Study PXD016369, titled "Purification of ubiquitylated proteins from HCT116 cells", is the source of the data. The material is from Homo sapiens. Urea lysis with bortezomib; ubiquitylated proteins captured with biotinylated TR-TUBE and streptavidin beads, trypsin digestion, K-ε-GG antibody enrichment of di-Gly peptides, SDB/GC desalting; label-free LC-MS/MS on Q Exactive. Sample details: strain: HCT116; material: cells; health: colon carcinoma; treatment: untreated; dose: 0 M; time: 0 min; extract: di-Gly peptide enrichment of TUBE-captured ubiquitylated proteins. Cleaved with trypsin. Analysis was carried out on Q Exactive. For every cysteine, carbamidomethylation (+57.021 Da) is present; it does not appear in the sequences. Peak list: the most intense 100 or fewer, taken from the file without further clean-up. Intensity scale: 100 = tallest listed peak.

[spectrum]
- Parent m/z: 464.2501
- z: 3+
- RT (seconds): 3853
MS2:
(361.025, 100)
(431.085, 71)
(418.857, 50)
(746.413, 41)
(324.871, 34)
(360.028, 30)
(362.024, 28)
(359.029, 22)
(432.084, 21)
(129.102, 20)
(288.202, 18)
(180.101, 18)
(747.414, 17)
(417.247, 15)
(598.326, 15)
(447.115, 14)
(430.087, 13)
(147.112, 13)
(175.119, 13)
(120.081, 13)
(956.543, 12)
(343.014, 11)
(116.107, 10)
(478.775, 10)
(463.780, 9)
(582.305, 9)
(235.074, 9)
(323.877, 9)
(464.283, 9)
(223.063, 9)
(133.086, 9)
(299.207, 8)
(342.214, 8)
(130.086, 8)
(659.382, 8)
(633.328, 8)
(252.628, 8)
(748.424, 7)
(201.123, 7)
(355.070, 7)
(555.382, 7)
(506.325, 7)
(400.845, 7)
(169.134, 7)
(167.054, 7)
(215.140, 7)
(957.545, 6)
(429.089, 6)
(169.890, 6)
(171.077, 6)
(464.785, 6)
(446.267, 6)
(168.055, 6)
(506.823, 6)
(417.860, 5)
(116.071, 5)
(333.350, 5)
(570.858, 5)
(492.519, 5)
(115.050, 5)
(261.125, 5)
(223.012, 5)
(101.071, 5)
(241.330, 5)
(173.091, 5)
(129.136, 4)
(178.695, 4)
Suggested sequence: IM(+15.99)SSPLSK(+114.04)ELR [99%]
Neutral mass: 1389.728 Da
Identified fragments:
* 175.119 = y1
* 261.125 = b2
* 288.202 = y2
* 417.247 = y3
* 478.775 = y7(2+)
* 659.382 = y4
* 746.413 = y5
* 747.414 = y5 isotope
* 956.543 = y7
* 957.545 = y7 isotope